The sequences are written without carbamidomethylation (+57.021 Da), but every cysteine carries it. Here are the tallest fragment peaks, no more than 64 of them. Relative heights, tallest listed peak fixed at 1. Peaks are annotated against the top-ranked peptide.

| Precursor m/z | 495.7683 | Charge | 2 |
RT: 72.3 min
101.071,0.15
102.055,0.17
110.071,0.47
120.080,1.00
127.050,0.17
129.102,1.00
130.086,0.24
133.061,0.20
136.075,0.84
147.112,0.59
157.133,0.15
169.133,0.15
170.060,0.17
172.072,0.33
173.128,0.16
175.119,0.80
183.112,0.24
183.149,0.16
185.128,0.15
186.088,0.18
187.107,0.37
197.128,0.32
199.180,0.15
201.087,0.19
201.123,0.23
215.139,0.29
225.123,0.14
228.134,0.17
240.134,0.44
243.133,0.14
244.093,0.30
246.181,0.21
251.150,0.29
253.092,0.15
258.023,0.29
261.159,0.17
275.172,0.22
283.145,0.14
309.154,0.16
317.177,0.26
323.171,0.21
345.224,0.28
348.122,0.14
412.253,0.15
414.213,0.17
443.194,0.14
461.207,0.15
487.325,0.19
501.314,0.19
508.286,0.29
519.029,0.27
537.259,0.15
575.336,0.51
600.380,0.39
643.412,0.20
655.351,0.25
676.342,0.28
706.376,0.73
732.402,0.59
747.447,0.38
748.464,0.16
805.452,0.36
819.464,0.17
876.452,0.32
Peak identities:
129.102  y1-H2O
130.086  y1-NH3
147.112  y1
172.072  b2
246.181  y2
575.336  y5
706.376  y6
819.464  y7
Suggested sequence: GNIMDTLVK (strong)
Precursor mass error: +0.5 ppm
Matched intensity: 20%
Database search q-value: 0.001
Source protein: Inositol oxygenase (g.14520, A0A1B6FK02)
Order taken from the database: G1-N2, D5-L7

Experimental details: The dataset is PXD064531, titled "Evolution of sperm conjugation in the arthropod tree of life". Conditions of this sample: organism: Cuerna striata; material: spermatostyles (pooled from several males); extract: SDS-PAGE gel slice, in-gel tryptic digest; fraction: gel slice 2. Cleaved with trypsin. The measurements were made on Orbitrap Fusion Lumos.